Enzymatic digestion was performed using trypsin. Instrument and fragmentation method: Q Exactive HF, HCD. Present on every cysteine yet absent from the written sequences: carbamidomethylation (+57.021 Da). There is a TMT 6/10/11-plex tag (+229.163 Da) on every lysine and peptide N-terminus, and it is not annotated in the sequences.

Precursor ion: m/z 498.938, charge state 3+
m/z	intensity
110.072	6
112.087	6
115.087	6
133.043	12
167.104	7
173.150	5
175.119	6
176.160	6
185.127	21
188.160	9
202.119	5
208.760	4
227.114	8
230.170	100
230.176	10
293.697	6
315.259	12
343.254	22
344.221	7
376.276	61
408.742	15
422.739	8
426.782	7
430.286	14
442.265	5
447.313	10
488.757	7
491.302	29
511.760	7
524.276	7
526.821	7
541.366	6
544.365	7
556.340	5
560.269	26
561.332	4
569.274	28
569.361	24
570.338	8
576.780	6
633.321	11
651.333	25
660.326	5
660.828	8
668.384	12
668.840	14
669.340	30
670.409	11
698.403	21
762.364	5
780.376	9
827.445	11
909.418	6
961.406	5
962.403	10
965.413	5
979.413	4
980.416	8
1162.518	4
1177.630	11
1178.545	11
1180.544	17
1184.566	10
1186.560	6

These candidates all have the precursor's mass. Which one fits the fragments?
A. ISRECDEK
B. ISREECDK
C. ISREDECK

B

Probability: 0.99
Interpreted peaks: immonium R-NH3 112.087, immonium C(cam) 133.043, tag ion 230.170, b3++ 293.697, a1 315.259, b1 343.254, y1 376.276, b5++ 422.739, b2 430.286, y2 491.302, b7++ 560.269, b3-NH3 569.361, y7++ 576.780, y3-H2O 633.321, y3 651.333, b4-NH3 698.403, y4-H2O 762.364, y4 780.376, b5-NH3 827.445, y5 909.418